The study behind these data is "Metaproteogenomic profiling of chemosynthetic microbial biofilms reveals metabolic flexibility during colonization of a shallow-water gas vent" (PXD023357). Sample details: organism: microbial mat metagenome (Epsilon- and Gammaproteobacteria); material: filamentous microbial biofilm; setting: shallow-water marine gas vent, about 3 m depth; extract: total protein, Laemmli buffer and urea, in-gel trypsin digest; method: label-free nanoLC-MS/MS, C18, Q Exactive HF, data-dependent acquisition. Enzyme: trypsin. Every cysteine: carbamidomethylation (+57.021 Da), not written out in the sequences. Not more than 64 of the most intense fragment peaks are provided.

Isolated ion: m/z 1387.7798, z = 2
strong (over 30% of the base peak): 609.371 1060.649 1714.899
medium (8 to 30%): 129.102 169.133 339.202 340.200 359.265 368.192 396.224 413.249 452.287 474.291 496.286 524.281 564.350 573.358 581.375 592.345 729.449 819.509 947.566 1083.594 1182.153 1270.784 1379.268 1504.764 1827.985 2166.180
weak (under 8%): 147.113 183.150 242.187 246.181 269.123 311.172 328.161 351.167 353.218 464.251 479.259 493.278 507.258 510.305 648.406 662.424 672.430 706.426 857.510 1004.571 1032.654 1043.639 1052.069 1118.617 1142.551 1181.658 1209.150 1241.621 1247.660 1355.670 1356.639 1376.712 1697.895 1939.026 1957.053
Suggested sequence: LKGNPVPIQLPIGAEENFQGVVDLVK
Confidence: confident, 99%
Mods: none
Theoretical neutral mass: 2773.5378 Da
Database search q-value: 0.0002
Neutral mass: 2773.545 Da
Residues the ladder does not order: L1-K2, G3-N4, P11-I12, G13-A14
Matched peaks: y_1-H2O 129.102, y_1 147.113, b_2 242.187, y_2 246.181, int(GNP) 269.123, int(NPV) 311.172, int(PIQ) 339.202, y_3 359.265, int(GNPV) 368.192, b_4-NH3 396.224, b_4 413.249, int(PIQL) 452.287, y_4 474.291, b_5-NH3 493.278, b_5 510.305, y_5 573.358, a_6 581.375, b_6-NH3 592.345, b_6 609.371, int(PVPIQL) 648.406, int(PIQLPI) 662.424, y_6 672.430, b_7 706.426, y_7 729.449, b_8 819.509, y_8 857.510, b_9 947.566, y_9 1004.571, a_10 1032.654, b_20^2+ 1052.069, b_10 1060.649, y_20^2+ 1083.594, y_10 1118.617, y_22^2+ 1181.658, y_22^2+ M+1 1182.153, y_11 1247.660, b_12 1270.784, y_12 1376.712, p-NH3^2+ 1379.268, y_14 1504.764, y_16 1714.899, y_17 1827.985, y_18-NH3 1939.026, y_20 2166.180